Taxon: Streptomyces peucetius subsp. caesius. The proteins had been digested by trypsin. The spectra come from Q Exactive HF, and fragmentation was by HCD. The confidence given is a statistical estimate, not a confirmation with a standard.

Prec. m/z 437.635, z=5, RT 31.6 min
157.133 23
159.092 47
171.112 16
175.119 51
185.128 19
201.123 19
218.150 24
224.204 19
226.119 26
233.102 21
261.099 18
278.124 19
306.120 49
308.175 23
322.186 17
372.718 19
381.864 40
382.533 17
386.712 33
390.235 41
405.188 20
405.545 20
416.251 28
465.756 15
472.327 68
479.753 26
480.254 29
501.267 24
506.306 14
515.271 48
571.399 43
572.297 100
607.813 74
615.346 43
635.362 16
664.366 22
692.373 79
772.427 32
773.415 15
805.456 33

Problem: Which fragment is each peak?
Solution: 572.297: b9(2+); 607.813: b10(2+); 515.271: b8(2+); 159.092: imm(W); 615.346: y6; 390.235: y4; 381.864: b9(3+); 386.712: b6(2+); 772.427: b6; 480.254: b7(2+) isotope; 479.753: b7(2+); 226.119: internal QP; 218.150: y2; 501.267: y5-NH3; 308.175: y6(2+); 157.133: internal AL-CO; 664.366: b11(2+); 405.545: b10(3+); 201.123: y2-NH3; 185.128: internal AL; 635.362: b5

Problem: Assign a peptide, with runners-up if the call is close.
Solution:
  HIRVEHWANALNQPQTAAK: firm

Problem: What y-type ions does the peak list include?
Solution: y2, y4 and y6.

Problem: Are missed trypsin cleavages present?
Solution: 1, located after R3.

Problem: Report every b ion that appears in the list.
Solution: b5, b6, b7, b8, b9, b10 and b11.